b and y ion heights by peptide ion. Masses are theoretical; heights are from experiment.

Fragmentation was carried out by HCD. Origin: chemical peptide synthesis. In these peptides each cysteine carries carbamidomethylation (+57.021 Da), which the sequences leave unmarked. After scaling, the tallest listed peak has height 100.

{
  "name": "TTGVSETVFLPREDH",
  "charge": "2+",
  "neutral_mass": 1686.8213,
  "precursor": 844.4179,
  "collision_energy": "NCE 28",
  "peak_list": [[653.3002,100,"y5"],[913.4526,81,"y7"],[1329.6433,49,"y11"],[766.3842,38,"y6"],[1113.5687,37,"y9"],[1012.5211,29,"y8"],[260.1241,27,"b3"],[743.3702,24,"y13^2+"],[156.0768,20,"y1"],[359.1925,19,"b4"],[1242.6113,17,"y10"],[665.3253,17,"y11^2+"],[203.1026,15,"b2"],[1532.7592,8,"b14"],[775.3832,8,"b8"],[676.3148,7,"b7"],[575.2672,7,"b6"],[446.2245,7,"b5"],[1485.7333,7,"y13"],[271.1037,6,"y2"],[922.4517,6,"b9"],[793.8941,5,"y14^2+"],[714.8595,5,"y12^2+"],[1035.5356,4,"b10"],[556.2474,4,"y4"],[1417.7322,2,"b13"],[621.8093,2,"y10^2+"],[400.1463,2,"y3"],[1428.7118,2,"y12"],[766.8832,1,"b14^2+"],[1288.6896,1,"b12"]]
}

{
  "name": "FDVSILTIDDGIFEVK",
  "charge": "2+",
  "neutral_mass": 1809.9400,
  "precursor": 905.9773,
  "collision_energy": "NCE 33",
  "peak_list": [[263.1026,100,"b2"],[522.2922,55,"y4"],[1136.5834,48,"y10"],[1249.6675,47,"y11"],[692.3978,45,"y6"],[922.4517,35,"y8"],[246.1812,31,"y2"],[362.1711,27,"b3"],[807.4247,25,"y7"],[1035.5356,25,"y9"],[147.1128,24,"y1"],[449.2031,24,"b4"],[375.2238,14,"y3"],[1449.7836,11,"y13"],[562.2871,7,"b5"],[1362.7515,6,"y12"],[635.3763,6,"y5"]]
}

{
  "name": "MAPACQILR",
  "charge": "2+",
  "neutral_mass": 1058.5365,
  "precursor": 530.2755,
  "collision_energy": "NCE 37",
  "peak_list": [[760.4134,100,"y6"],[857.4662,76,"y7"],[689.3763,75,"y5"],[429.2367,31,"y7^2+"],[175.1190,29,"y1"],[529.3456,19,"y4"],[203.0849,9,"b2"],[928.5033,8,"y8"],[288.2030,8,"y2"],[401.2871,7,"y3"],[345.1918,5,"y5^2+"],[300.1376,1,"b3"]]
}

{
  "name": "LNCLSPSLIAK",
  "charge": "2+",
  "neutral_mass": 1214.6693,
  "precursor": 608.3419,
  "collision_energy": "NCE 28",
  "peak_list": [[715.4349,100,"y7"],[988.5496,61,"y9"],[628.4028,52,"y6"],[828.5189,48,"y8"],[388.1649,39,"b3"],[228.1343,31,"b2"],[494.7784,21,"y9^2+"],[218.1499,12,"y2"],[551.7999,9,"y10^2+"],[331.2340,7,"y3"],[1102.5925,6,"y10"],[147.1128,4,"y1"],[501.2490,3,"b4"],[588.2810,3,"b5"],[998.5339,3,"b9"],[531.3501,2,"y5"],[885.4499,2,"b8"],[444.3181,1,"y4"],[772.3658,1,"b7"],[314.7050,1,"y6^2+"]]
}

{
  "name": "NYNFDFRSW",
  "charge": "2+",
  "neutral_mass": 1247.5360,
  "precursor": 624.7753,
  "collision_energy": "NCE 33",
  "peak_list": [[971.4370,100,"y7"],[595.2987,99,"y4"],[857.3940,49,"y6"],[710.3256,43,"y5"],[278.1135,40,"b2"],[448.2303,13,"y3"],[392.1565,12,"b3"],[205.0972,11,"y1"],[292.1292,7,"y2"],[1134.5004,4,"y8"],[539.2249,2,"b4"],[957.4213,2,"b7"],[1044.4534,1,"b8"],[429.2007,1,"y6^2+"]]
}

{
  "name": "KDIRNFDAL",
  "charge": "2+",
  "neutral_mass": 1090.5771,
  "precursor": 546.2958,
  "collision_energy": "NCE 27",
  "peak_list": [[480.7485,100,"b8^2+"],[445.2299,79,"b7^2+"],[963.4894,39,"y8"],[889.4526,21,"b7"],[203.1390,19,"y2"],[848.4625,19,"y7"],[960.4897,17,"b8"],[132.1019,17,"y1"],[244.1292,10,"b2"],[735.3784,7,"y6"],[774.4257,6,"b6"],[387.7165,6,"b6^2+"],[513.3143,3,"b4"],[627.3573,3,"b5"],[357.2133,2,"b3"],[318.1660,2,"y3"],[465.2344,1,"y4"],[579.2773,1,"y5"]]
}

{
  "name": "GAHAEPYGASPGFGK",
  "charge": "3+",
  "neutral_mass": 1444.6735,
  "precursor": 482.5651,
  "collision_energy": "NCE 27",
  "peak_list": [[505.2769,100,"y5"],[720.3675,71,"y8"],[592.3090,45,"y6"],[466.2045,39,"b5"],[253.1421,34,"y5^2+"],[563.2573,31,"b6"],[783.3420,30,"b8"],[282.1323,29,"b6^2+"],[854.3792,22,"b9"],[427.6932,18,"b9^2+"],[296.6581,17,"y6^2+"],[392.1747,17,"b8^2+"],[726.3206,15,"b7"],[408.2242,15,"y4"],[663.3461,13,"y7"],[363.6639,12,"b7^2+"],[351.2027,10,"y3"],[337.1619,9,"b4"],[204.1343,8,"y2"],[266.1248,8,"b3"],[471.2092,6,"b10^2+"],[883.4308,5,"y9"],[941.4112,5,"b10"],[490.7455,3,"y10^2+"],[129.0659,3,"b2"],[147.1128,2,"y1"]]
}

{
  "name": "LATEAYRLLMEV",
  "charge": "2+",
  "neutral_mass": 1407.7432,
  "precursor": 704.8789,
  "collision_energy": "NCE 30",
  "peak_list": [[1031.5884,100,"b9"],[994.5390,92,"y8"],[1224.6293,92,"y10"],[1162.6289,88,"b10"],[185.1284,87,"b2"],[923.5019,81,"y7"],[918.5043,53,"b8"],[1123.5817,50,"y9"],[378.1693,39,"y3"],[247.1288,36,"y2"],[805.4203,31,"b7"],[760.4386,27,"y6"],[1291.6715,25,"b11"],[286.1761,23,"b3"],[118.0863,21,"y1"],[1295.6664,21,"y11"],[459.7558,15,"b8^2+"],[486.2558,15,"b5"],[403.2138,13,"b7^2+"]]
}

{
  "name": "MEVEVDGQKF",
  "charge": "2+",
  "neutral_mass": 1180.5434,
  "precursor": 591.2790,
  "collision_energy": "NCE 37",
  "peak_list": [[261.0904,100,"b2"],[294.1812,38,"y2"],[594.2882,21,"y5"],[479.2613,20,"y4"],[693.3566,17,"y6"],[921.4677,16,"y8"],[822.3992,15,"y7"],[360.1588,14,"b3"],[166.0863,10,"y1"],[1050.5103,7,"y9"],[489.2014,5,"b4"],[422.2398,2,"y3"]]
}

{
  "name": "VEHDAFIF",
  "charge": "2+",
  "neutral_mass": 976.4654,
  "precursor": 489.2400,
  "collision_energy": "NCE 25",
  "peak_list": [[699.3097,100,"b6"],[166.0863,88,"y1"],[812.3937,63,"b7"],[279.1703,23,"y2"],[552.2413,10,"b5"],[366.1772,2,"b3"],[350.1585,2,"b6^2+"],[481.2041,2,"b4"],[406.7005,2,"b7^2+"],[229.1183,1,"b2"]]
}

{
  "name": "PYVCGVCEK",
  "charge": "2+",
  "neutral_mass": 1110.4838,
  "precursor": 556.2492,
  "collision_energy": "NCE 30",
  "peak_list": [[851.3750,100,"y7"],[261.1234,69,"b2"],[752.3066,69,"y6"],[1014.4383,56,"y8"],[436.1860,25,"y3"],[592.2759,25,"y5"],[360.1918,14,"b3"],[147.1128,6,"y1"],[676.3123,5,"b6"],[520.2224,5,"b4"],[535.2545,4,"y4"],[276.1554,4,"y2"],[507.7228,4,"y8^2+"],[577.2439,3,"b5"],[376.6569,2,"y6^2+"],[426.1911,1,"y7^2+"],[965.3856,1,"b8"]]
}

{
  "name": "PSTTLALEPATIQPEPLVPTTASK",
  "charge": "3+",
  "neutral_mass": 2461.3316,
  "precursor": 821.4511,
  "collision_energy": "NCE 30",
  "peak_list": [[604.3301,100,"y6"],[1139.6306,89,"y11"],[913.5353,70,"y9"],[813.4352,59,"b8"],[457.2713,33,"y9^2+"],[571.3086,22,"b6"],[684.3926,19,"b7"],[703.3985,15,"y7"],[1082.5729,14,"b11"],[570.3190,14,"y11^2+"],[500.2715,12,"b5"],[981.5251,8,"b10"],[234.1448,8,"y2"],[1323.7155,7,"b13"],[1042.5779,6,"y10"],[147.1128,6,"y1"],[825.4590,5,"y16^2+"],[387.1874,5,"b4"],[286.1397,5,"b3"],[816.4825,4,"y8"],[1267.6892,4,"y12"],[1195.6569,4,"b12"],[185.0921,4,"b2"],[406.2296,3,"y4"],[741.4141,3,"y14^2+"]]
}

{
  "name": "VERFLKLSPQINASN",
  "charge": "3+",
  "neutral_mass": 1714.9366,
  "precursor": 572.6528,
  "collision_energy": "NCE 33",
  "peak_list": [[133.0608,100,"y1"],[599.8508,30,"b10^2+"],[220.0928,24,"y2"],[645.3719,20,"b5"],[713.4142,16,"b12^2+"],[656.3928,15,"b11^2+"],[748.9328,11,"b13^2+"],[487.2951,8,"b8^2+"],[973.5829,7,"b8"],[385.2194,6,"b3"],[773.4669,6,"b6"],[792.4489,6,"b14^2+"],[886.5509,4,"b7"],[443.7791,4,"b7^2+"],[532.2878,3,"b4"],[229.1183,3,"b2"],[535.8215,3,"b9^2+"],[291.1299,2,"y3"],[387.2371,2,"b6^2+"],[1198.6942,1,"b10"],[405.1729,1,"y4"],[1070.6357,1,"b9"],[592.8353,1,"y11^2+"],[743.3682,1,"y7"]]
}